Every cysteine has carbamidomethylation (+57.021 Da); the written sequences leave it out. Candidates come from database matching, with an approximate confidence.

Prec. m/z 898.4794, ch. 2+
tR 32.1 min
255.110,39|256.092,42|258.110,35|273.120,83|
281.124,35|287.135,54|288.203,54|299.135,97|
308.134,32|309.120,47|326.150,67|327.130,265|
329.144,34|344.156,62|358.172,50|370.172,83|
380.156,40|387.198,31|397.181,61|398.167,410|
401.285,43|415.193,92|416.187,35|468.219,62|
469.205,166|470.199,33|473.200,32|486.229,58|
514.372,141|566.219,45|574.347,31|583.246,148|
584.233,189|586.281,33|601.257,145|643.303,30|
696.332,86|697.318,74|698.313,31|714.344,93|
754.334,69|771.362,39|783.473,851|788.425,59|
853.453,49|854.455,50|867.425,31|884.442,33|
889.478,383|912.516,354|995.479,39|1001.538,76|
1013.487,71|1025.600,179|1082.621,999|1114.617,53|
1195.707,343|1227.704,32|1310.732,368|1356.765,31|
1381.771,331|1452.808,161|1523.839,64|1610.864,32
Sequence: QGSAAADIGLEPGDIILR
Estimated confidence: 0.99
Molecular formula: C77H130N22O27; Theoretical neutral mass: 1794.9476 Da; Mass error: -1.9 ppm; Cleavages seen: 13 of 17; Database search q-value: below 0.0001; Protein's organism: Myxococcus xanthus; Observed mass: 1794.944 Da; Order not fixed by the main ion series: Q1-G2, P12-D14, L17-R18
Fragment matches: 288.20 -> y2; 401.29 -> y3; 514.37 -> y4; 783.47 -> y7; 912.52 -> y8; 1025.60 -> y9; 1082.62 -> y10; 1195.71 -> y11; 1310.73 -> y12; 1381.77 -> y13; 1452.81 -> y14; 1523.84 -> y15; 1610.86 -> y16; 273.12 -> b3; 344.16 -> b4; 415.19 -> b5; 486.23 -> b6; 601.26 -> b7; 714.34 -> b8; 771.36 -> b9; 884.44 -> b10; 1013.49 -> b11; 255.11 -> b3-H2O; 256.09 -> b3-NH3; 326.15 -> b4-H2O; 327.13 -> b4-NH3; 397.18 -> b5-H2O; 398.17 -> b5-NH3; 468.22 -> b6-H2O; 469.21 -> b6-NH3; 583.25 -> b7-H2O; 584.23 -> b7-NH3; 696.33 -> b8-H2O; 697.32 -> b8-NH3; 754.33 -> b9-NH3; 867.43 -> b10-NH3; 995.48 -> b11-H2O; 387.20 -> a5; 889.48 -> prec-H2O 2+; 258.11 -> internal AAD; 287.14 -> internal GSAA; 329.14 -> internal AAAD

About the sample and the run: Taxonomy: Myxococcus xanthus DK 1622. The sample: strain: DK1622 background; material: cells. Protease: trypsin. Spectra were acquired by HCD fragmentation; the instrument was Orbitrap Exploris 480.